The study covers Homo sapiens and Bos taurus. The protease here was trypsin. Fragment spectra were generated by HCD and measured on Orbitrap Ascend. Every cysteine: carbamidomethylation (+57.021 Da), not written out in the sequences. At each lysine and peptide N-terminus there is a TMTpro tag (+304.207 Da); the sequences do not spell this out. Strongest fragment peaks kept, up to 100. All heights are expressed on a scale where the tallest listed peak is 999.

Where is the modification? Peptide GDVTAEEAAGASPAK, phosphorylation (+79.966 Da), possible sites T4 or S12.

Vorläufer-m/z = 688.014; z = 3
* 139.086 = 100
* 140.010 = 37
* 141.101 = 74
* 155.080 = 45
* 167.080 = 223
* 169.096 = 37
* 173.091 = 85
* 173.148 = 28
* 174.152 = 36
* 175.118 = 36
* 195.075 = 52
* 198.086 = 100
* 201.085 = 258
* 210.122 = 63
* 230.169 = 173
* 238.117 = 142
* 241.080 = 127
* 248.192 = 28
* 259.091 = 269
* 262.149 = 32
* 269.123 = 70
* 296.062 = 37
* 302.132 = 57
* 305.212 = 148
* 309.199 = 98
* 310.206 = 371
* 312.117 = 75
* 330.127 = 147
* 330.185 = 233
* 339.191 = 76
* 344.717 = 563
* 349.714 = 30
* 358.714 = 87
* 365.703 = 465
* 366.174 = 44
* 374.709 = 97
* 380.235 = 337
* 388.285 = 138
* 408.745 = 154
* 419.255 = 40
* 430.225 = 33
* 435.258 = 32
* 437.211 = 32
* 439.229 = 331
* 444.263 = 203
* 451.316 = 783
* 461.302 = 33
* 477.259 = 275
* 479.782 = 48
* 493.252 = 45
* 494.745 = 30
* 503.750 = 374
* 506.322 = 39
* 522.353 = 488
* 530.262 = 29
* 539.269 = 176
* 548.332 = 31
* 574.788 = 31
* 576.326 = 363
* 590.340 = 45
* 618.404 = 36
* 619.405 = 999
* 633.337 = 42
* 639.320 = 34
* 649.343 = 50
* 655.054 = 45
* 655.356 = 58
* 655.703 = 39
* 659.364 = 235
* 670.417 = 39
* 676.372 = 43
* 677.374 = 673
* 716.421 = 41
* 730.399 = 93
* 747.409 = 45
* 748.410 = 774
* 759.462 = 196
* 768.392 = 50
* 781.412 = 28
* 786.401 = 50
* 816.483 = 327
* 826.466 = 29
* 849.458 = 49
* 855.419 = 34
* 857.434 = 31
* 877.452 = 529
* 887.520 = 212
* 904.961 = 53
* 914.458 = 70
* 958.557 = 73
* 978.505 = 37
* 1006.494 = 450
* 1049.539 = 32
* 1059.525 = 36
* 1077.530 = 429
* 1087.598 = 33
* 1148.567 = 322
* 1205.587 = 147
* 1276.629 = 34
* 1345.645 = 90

For b4 at 677.374, b5 at 748.410 and b6 at 877.452, S12 gives a match and placement on T4 gives none. The residue carrying it is S12: GDVTAEEAAGAS(+79.97)PAK.

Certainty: 99%
Marked peaks:
141.101 internal-PA-28
155.080 internal-TA-18
169.096 internal-PA
173.091 internal-TA
201.085 internal-AE
241.080 internal-EE-18
259.091 internal-EE
296.062 internal-GAS(+79.97)
302.132 internal-TAE
305.212 intact tag
310.206 y3(2+)
312.117 internal-AEE-18
330.127 internal-AEE
344.717 y4-98(2+)
380.235 y5-98(2+)
408.745 y6-98(2+)
444.263 y7-98(2+)
451.316 y1
477.259 b2
479.782 y8-98(2+)
493.252 y7(2+)
522.353 y2
548.332 a3
576.326 b3
619.405 y3
655.356 precursor-98(3+)
659.364 b4-18
677.374 b4
730.399 b5-18
748.410 b5
759.462 y5-98
768.392 y4-18
786.401 y4
816.483 y6-98
849.458 a6
857.434 y5
877.452 b6
887.520 y7-98
914.458 y6
958.557 y8-98
978.505 a7
1006.494 b7
1049.539 a8
1059.525 b8-18
1077.530 b8
1087.598 y9-98
1148.567 b9
1205.587 b10
1276.629 b11
1345.645 b12-98